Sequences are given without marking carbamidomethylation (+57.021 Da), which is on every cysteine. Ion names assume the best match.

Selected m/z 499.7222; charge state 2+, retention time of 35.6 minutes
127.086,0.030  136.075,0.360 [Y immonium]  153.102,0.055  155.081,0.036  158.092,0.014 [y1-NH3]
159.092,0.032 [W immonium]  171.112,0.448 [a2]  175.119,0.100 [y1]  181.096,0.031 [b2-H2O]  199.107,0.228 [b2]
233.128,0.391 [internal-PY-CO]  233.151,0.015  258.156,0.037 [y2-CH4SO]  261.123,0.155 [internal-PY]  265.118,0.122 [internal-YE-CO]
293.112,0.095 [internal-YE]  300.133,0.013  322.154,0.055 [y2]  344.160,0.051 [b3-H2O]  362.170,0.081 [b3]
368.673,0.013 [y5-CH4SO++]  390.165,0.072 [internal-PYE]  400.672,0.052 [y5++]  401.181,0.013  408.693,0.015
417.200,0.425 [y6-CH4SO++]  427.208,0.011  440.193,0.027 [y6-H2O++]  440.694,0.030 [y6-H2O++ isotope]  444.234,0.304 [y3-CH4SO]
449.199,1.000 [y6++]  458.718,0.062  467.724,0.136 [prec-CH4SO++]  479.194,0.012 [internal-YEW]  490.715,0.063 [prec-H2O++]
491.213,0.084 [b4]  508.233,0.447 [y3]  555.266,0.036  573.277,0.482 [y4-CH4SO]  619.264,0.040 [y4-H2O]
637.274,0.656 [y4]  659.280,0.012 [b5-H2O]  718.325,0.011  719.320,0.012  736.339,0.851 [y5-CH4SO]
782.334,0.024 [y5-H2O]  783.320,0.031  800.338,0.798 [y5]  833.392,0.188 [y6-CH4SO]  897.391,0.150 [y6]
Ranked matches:
1) TPYEWM(+15.99)R | 0.99
Elemental formula: C45H63N11O13S
Share of listed intensity explained: 96%

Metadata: This one is from Homo sapiens. The fragmentation method was HCD.